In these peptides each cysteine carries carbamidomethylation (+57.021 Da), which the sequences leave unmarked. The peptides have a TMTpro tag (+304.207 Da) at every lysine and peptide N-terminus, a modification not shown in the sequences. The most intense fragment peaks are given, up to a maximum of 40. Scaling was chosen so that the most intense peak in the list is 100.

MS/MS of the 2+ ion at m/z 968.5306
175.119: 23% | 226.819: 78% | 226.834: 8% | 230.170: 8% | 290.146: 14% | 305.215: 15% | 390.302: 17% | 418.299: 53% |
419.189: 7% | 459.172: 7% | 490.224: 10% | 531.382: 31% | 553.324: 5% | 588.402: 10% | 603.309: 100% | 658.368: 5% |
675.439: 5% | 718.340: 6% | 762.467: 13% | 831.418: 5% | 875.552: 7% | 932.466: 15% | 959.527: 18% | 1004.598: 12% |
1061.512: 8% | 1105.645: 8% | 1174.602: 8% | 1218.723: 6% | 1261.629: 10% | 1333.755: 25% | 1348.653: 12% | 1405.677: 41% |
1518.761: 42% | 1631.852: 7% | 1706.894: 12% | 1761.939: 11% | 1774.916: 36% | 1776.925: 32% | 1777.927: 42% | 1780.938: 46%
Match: LLGSSLETIDLAEDR (near certain)
PTMs: only the fixed ones; Molecular formula: C77[13C]7H143N19[15N]2O30; Precursor error: -1.0 ppm; Explained intensity: 65%; Bonds covered: 14 of 14; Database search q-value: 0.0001; Protein: Carbamoyl-phosphate synthase (carB, Q6MPJ5); Protein positions: 649-663; Measured neutral mass: 1935.047 Da; Residues whose order the peaks leave open: none
Marked peaks:
603.309	y5
418.299	b1
1518.761	y14
1405.677	y13
531.382	b2
1333.755	b10
175.119	y1
959.527	parent-H2O 2+
390.302	a1
932.466	y8
305.215	whole tag
290.146	y2
762.467	b5
1348.653	y12
1004.598	b7
1761.939	b14
588.402	b3
490.224	y4
1261.629	y11
1174.602	y10
1105.645	b8
1061.512	y9
419.189	y3
875.552	b6
718.340	y6
1218.723	b9
831.418	y7
675.439	b4

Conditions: Material from Bdellovibrio bacteriovorus HD100 was analysed. Recorded for this sample: strain: HD100 and K-12 MG1655; material: cell pellet; genotype: wild type; medium: Ca/HEPES buffer. For digestion, trypsin was used. Which instrument? Orbitrap Fusion Lumos.